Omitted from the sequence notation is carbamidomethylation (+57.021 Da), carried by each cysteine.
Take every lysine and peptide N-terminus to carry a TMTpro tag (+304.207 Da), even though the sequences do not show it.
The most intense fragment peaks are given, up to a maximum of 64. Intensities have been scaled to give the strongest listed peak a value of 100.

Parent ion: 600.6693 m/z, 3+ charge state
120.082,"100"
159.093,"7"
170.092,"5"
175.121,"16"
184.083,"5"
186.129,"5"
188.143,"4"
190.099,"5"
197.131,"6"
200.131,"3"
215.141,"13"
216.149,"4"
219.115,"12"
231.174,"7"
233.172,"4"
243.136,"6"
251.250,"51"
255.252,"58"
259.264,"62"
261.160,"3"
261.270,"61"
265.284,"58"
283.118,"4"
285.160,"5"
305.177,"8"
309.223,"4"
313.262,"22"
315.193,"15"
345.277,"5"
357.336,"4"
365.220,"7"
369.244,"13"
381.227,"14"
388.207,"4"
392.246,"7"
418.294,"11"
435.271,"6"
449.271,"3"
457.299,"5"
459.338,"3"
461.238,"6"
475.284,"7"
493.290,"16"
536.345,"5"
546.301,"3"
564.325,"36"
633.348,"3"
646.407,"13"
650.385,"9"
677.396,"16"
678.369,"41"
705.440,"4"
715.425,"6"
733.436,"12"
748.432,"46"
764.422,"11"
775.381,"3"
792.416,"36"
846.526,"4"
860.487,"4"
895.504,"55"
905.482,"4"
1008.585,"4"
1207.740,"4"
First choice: STANNLFALELFR 99%
Mods: only the fixed ones | Molecular formula: C76[13C]7H131N19[15N]2O23 | Calculated mass: 1798.9902 Da | Precursor error: -2.3 ppm | Explained intensity: 42% | Bonds covered: 10 of 12 | Source protein: Leukocyte elastase inhibitor (Serpinb1, G3GWX6) | Residues: 5-17 | Precursor neutral mass: 1798.986 Da
Fragment ions: 120.082 = immonium F, 175.121 = y1, 261.160 = internal-LF, 392.246 = b1, 435.271 = y3, 461.238 = internal-FALE, 475.284 = b2-H2O, 493.290 = b2, 546.301 = y4-H2O, 564.325 = b3, 677.396 = y5, 678.369 = b4, 748.432 = y6, 764.422 = a5, 775.381 = b5-NH3, 792.416 = b5, 895.504 = y7, 1008.585 = y8

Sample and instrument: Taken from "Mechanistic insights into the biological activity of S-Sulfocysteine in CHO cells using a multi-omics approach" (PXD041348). Species of origin: Cricetulus griseus. Protein digestion was performed with trypsin. Mass spectrometer: timsTOF Pro.